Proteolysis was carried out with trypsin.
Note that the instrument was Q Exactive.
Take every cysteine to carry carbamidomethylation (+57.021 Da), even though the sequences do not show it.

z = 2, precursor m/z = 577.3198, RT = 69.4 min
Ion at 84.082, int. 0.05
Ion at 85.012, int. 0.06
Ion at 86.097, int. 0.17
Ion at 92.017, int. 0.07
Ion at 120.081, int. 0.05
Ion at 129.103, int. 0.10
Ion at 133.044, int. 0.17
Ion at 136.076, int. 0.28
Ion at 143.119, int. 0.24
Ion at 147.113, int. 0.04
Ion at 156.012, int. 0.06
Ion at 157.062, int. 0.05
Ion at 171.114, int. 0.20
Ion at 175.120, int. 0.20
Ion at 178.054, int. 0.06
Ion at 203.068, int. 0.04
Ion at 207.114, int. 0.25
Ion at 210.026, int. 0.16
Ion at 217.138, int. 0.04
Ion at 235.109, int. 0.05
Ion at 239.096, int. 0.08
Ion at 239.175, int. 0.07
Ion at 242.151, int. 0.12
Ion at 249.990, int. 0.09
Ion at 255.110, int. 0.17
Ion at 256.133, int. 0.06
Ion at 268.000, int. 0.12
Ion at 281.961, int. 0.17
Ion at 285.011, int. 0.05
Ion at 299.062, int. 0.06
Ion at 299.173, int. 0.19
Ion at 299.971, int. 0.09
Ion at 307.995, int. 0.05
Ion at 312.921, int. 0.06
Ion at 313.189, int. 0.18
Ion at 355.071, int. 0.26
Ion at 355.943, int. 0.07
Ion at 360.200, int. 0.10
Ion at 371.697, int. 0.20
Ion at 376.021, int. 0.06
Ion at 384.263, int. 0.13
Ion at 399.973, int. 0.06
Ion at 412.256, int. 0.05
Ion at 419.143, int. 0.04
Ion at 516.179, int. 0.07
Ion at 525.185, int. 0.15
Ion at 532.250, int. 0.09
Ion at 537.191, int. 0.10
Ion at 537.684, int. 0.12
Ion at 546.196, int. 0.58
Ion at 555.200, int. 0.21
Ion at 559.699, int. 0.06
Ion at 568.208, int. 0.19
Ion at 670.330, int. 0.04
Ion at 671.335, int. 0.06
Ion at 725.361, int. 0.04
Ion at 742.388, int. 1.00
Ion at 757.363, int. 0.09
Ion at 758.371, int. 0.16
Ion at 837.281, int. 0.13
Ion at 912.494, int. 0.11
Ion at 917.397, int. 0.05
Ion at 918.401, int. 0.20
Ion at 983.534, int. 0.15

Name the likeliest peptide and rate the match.
* AVAGLPLGDANR [very high]

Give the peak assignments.
ion	m/z
imm L/I	86.097
a2	143.119
b2	171.114
y1	175.120
b3	242.151
b4	299.173
y3	360.200
y7²⁺	371.697
a5	384.263
b5	412.256
y5	532.250
y7-NH3	725.361
y7	742.388
y9	912.494
y10	983.534

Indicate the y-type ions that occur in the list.
y1, y3, y5, y7, y9 and y10.

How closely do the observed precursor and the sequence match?
Taking 577.3198 as the calculated m/z, the error equals -0.1 ppm.